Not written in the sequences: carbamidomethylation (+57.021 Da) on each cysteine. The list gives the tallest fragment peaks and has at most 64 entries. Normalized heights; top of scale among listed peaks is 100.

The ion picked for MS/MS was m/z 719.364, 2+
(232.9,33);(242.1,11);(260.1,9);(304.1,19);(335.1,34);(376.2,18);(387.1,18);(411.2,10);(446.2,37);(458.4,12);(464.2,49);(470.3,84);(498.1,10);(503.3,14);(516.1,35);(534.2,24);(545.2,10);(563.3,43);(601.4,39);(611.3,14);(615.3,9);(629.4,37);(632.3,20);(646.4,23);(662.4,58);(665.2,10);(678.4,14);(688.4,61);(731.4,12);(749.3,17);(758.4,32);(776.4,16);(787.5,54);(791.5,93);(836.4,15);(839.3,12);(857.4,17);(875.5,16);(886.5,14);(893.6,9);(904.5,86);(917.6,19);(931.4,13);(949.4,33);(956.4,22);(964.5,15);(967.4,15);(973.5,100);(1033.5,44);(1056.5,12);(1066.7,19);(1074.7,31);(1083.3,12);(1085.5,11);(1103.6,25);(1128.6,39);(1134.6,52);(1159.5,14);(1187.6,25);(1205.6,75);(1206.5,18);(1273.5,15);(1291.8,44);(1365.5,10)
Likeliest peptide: TMATELEVVEGMK
Probability: 90%
Mods: none
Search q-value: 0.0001
Neutral mass: 1436.713 Da
Order taken from the database: T1-M2, G11-M12
Ion assignments: y2-H2O+ = 260.1; b3+ = 304.1; y3+ = 335.1; b4-H2O+ = 387.1; y4-H2O+ = 446.2; y4+ = 464.2; b5-H2O+ = 516.1; b5+ = 534.2; y5-H2O+ = 545.2; y5+ = 563.3; b6-H2O+ = 629.4; y6+ = 662.4; b7+ = 776.4; y7+ = 791.5; b8-H2O+ = 857.4; b8+ = 875.5; y8-H2O+ = 886.5; y8+ = 904.5; y9+ = 1033.5; b10-H2O+ = 1085.5; b10+ = 1103.6; y10+ = 1134.6; y11-H2O+ = 1187.6; y11+ = 1205.6; y11+ 13C = 1206.5; b12-H2O+ = 1273.5; b12+ = 1291.8

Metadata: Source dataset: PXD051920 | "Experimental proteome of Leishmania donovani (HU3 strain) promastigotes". In terms of species, the sample is from Leishmania donovani. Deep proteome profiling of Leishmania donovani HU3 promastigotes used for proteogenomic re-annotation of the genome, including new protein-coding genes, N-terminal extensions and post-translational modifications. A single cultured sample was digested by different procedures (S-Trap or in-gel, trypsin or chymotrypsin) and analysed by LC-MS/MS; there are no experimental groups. Conditions of this sample: strain: HU3; material: promastigote cells; time: mid-logarithmic growth phase; medium: RPMI with 10% fetal bovine serum and hemin. Proteins were digested with trypsin. MS used: LTQ Orbitrap Velos. Expect fragment mass errors of up to 0.5 m/z.